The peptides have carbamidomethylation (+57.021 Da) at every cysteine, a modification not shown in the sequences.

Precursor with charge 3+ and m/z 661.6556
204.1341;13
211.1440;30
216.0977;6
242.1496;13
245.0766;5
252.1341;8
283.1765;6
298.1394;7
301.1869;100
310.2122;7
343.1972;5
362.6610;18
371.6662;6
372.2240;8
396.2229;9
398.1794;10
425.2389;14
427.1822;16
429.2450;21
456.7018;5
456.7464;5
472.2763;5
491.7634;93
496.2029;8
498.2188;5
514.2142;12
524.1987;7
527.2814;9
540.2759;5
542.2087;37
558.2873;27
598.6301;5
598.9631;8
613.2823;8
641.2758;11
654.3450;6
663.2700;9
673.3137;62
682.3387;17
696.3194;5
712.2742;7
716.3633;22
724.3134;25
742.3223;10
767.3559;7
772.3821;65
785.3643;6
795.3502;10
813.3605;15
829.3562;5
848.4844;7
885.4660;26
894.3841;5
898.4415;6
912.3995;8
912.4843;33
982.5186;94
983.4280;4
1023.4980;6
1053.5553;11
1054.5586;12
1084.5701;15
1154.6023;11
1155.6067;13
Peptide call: ST[+27.9949]PTAEDVTAPLVDEGAPGK, 0.25; alternatively STPT[+27.9949]AEDVTAPLVDEGAPGK, 0.25; alternatively S[+27.9949]TPTAEDVTAPLVDEGAPGK, 0.25; alternatively [+27.9949]-STPTAEDVTAPLVDEGAPGK, 0.15; alternatively something else, 0.10
Too few site-determining ions to place the modification firmly.
Precursor neutral mass: 1981.945 Da
Ion assignments for the first candidate: 204.1341 -> y2 | 211.1440 -> internal PL | 245.0766 -> internal ED | 283.1765 -> y3-H2O | 301.1869 -> y3 | 310.2122 -> internal PLV | 372.2240 -> y4 | 425.2389 -> internal PLVD | 429.2450 -> y5 | 491.7634 -> y10++ | 514.2142 -> internal PTAED | 527.2814 -> y11++ | 540.2759 -> y6-H2O | 558.2873 -> y6 | 613.2823 -> internal PTAEDV | 673.3137 -> y7 | 712.2742 -> b7-H2O | 772.3821 -> y8 | 829.3562 -> b8 | 885.4660 -> y9 | 912.3995 -> b9-H2O | 982.5186 -> y10 | 983.4280 -> b10-H2O | 1053.5553 -> y11 | 1054.5586 -> y11 isotope | 1154.6023 -> y12 | 1155.6067 -> y12 isotope

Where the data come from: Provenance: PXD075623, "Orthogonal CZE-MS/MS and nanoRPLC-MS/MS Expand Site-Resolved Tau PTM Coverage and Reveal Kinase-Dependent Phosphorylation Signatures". Sampled organism(s): Homo sapiens. Experimental condition: material: recombinant tau protein; treatment: GSK3β in vitro phosphorylation; tau isoform: 2N4R. Digestion was done with trypsin. Spectra from Orbitrap Exploris 480, fragmentation method HCD.